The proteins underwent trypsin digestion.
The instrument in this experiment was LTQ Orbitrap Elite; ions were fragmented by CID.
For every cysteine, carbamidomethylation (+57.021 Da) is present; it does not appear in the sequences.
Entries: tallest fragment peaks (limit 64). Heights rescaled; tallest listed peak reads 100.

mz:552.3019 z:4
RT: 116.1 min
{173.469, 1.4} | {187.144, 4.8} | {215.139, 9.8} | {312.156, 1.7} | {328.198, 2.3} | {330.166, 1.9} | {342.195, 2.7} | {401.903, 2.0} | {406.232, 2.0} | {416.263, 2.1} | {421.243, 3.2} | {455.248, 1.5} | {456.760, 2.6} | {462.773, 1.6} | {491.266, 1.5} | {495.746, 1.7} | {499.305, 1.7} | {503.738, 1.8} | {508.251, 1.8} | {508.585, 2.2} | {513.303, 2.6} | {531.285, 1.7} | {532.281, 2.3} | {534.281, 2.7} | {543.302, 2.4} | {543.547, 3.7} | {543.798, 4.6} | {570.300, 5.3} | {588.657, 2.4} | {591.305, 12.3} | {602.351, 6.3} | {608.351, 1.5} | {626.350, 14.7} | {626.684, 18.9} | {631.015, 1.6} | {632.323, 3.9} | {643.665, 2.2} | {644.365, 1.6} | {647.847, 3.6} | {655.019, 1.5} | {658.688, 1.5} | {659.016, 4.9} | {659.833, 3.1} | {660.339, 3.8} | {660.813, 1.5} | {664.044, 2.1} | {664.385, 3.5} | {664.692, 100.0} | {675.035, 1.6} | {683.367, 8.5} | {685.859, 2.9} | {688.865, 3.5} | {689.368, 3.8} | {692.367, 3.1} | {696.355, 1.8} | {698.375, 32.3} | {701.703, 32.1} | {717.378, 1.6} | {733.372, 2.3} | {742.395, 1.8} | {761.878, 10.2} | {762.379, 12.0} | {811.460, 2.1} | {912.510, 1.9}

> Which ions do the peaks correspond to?
  416.263 y3 +QLR
  531.285 y4 +D
  455.248 y7 2+ +HQL
  534.281 y9 2+ +SA
  591.305 y10 2+ +N
  647.847 y11 2+ +L
  683.367 y12 2+ +A
  588.657 y15 3+ +RLE
  626.350 y16 3+ +I
  664.692 y17 3+ +D
  698.375 y18 3+ +T
  215.139 b2 +LT
  330.166 b3 +D
  421.243 b7 2+
  912.510 b8 +A
  456.760 b8 2+
  513.303 b9 2+ +L
  312.156 b3-H2O
  187.144 a2
  626.684 y16 3+ isotope

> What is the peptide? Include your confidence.
* LTDIRLEALNSAHQLDQLR	confident

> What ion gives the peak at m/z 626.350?
m/z 626.350 is y16 3+: the last 16 residues (IRLEALNSAHQLDQLR), charge 3+.